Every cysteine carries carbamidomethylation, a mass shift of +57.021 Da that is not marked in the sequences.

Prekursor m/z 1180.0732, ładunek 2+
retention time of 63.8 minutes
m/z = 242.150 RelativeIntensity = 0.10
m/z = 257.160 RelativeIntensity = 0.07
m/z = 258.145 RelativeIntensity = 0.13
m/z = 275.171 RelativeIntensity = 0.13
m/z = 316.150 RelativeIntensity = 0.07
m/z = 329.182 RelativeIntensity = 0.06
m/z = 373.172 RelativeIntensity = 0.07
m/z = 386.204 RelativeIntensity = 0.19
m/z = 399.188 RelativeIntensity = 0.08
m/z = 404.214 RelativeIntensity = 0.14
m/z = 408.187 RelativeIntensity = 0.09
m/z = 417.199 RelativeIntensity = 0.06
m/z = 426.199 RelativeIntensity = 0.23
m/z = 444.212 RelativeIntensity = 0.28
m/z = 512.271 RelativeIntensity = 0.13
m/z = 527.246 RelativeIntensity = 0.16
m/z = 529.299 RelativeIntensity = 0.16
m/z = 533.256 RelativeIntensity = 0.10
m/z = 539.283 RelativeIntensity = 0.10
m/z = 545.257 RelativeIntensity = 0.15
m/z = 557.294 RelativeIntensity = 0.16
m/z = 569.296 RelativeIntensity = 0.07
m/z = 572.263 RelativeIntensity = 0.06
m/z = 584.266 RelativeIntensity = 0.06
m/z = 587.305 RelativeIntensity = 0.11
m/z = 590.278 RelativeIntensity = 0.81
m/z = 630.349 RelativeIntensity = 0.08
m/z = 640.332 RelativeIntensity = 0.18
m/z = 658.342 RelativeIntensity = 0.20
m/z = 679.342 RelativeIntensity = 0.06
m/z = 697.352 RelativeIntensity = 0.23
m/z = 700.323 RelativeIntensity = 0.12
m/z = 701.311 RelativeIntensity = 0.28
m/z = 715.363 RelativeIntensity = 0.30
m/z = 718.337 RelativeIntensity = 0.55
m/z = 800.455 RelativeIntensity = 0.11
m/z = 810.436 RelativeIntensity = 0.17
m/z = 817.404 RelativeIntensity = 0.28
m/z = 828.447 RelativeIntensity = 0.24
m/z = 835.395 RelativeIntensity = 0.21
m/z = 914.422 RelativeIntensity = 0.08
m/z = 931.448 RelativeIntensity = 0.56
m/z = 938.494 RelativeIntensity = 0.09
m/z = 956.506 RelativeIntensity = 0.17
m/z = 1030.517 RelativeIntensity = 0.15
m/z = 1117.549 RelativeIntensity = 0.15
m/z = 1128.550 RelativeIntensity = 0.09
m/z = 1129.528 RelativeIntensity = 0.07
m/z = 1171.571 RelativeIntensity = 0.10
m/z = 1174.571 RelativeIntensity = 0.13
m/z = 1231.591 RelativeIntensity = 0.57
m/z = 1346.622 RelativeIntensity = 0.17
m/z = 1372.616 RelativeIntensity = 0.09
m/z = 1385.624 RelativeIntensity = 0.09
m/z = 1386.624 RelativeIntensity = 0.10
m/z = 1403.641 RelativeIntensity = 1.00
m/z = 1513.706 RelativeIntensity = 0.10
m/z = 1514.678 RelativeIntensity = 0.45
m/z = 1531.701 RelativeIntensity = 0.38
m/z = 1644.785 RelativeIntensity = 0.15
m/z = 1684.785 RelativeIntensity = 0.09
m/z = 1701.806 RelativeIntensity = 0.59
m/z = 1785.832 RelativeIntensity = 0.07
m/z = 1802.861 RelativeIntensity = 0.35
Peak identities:
242.150 b3
257.160 y2-18
258.145 y2-17
275.171 y2
316.150 ISD internal
329.182 b4
373.172 GISD internal
386.204 y3-18
404.214 y3
417.199 SDLT internal
426.199 b5-18
444.212 b5
529.299 a6
533.256 y4
539.283 b6-18
557.294 b6
572.263 y5-18
590.278 y5
630.349 a7
640.332 b7-18
658.342 b7
697.352 b8-18
700.323 y6-18
701.311 y6-17
715.363 b8
718.337 y6
800.455 a9
810.436 b9-18
817.404 y7
828.447 b9
914.422 y8-17
931.448 y8
938.494 b10-18
956.506 b10
1030.517 y9
1117.549 y10
1128.550 b12
1171.571 precursor-17^2
1174.571 y11
1231.591 y12
1346.622 y13
1385.624 y14-18
1386.624 y14-17
1403.641 y14
1514.678 y15-17
1531.701 y15
1644.785 y16
1684.785 y17-17
1701.806 y17
1785.832 y18-17
1802.861 y18
Matches:
1) AGISDLTGLQGDGGSVNVQGEEQK: near certain, 99%
Modified residues: none | Calculated mass: 2358.1299 Da | Intensity explained: 89% | Measured neutral mass: 2358.132 Da

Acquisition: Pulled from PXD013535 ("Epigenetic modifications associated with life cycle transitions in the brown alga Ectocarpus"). Taxon: Ectocarpus siliculosus. Sample details: strain: Ec32; material: histones from isolated nuclei; extract: acid-extracted histones, SDS-PAGE gel band, protease digest. Digestion: trypsin. Data were collected with HCD fragmentation on Q Exactive HF-X.